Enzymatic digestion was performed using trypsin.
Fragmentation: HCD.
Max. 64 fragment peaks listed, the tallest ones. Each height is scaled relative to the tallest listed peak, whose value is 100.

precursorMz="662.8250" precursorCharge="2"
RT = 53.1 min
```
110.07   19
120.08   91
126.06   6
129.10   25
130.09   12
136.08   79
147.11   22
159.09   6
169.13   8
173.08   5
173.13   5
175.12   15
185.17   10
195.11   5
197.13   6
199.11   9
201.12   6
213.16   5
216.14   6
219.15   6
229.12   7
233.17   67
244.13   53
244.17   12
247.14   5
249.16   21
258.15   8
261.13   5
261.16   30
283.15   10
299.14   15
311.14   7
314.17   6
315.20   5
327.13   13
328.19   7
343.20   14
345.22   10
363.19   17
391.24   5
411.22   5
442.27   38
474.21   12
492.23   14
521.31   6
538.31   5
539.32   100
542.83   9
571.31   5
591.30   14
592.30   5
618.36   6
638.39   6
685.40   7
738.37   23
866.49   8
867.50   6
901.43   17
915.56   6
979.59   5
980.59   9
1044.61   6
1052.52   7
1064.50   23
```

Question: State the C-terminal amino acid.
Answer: That is lysine (K).

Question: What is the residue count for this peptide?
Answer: A total of 10 residues.

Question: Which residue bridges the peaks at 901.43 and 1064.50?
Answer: gap=163.07; residue=tyrosine (Y); residue mass=163.06

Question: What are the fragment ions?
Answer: y1+ at 147.11; y3+ at 363.19; y4+ at 492.23; y5+ at 591.30; y6+ at 738.37; y7+ at 901.43; y8+ at 1064.50; b2+ at 261.16; y1-H2O+ at 129.10; y1-NH3+ at 130.09; y2-H2O+ at 258.15; a2+ at 233.17; internal VE-CO at 201.12; internal FV-CO at 219.15; internal VE at 229.12; internal FV at 247.14; internal FY-CO at 283.15; internal YY-CO at 299.14; internal FY at 311.14; internal YY at 327.13; immonium F at 120.08; immonium Y at 136.08

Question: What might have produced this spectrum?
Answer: LFYYFVESEK [99%]
Probably mixed in: SGVVLDLVPPPTK, charge 2, m/z 661.39; its peaks: b3+ at 244.13; b4+ at 343.20; y3+ at 345.22; y4+ at 442.27; y5+ at 539.32; b6+ at 571.31; y6+ at 638.39; y9+ at 979.59